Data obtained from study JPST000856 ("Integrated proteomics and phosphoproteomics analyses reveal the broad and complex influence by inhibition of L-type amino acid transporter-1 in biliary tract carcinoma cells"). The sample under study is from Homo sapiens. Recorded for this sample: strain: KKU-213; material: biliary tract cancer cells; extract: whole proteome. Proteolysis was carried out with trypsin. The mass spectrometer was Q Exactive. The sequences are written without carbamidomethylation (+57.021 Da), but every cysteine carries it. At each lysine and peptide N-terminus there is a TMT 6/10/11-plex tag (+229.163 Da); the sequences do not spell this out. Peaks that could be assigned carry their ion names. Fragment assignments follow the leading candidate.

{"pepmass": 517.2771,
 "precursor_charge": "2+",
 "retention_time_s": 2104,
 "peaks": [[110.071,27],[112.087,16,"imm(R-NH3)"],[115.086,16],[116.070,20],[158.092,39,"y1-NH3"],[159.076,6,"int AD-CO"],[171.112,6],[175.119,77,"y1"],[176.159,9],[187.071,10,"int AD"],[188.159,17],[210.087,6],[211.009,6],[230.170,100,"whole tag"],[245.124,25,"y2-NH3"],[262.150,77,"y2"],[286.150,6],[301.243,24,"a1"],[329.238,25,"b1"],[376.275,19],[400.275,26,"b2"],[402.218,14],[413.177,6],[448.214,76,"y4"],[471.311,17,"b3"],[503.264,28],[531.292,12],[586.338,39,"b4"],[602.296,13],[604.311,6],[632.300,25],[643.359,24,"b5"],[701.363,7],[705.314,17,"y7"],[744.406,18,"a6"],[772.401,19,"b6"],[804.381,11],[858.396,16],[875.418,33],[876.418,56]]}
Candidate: VAADGESR
Conf.: 99%
Calculated mass: 1032.5403 Da | Share of listed intensity explained: 64% | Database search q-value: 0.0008 | Taxon: Homo sapiens | Measured neutral mass: 1032.540 Da | Stretches of unproven order: none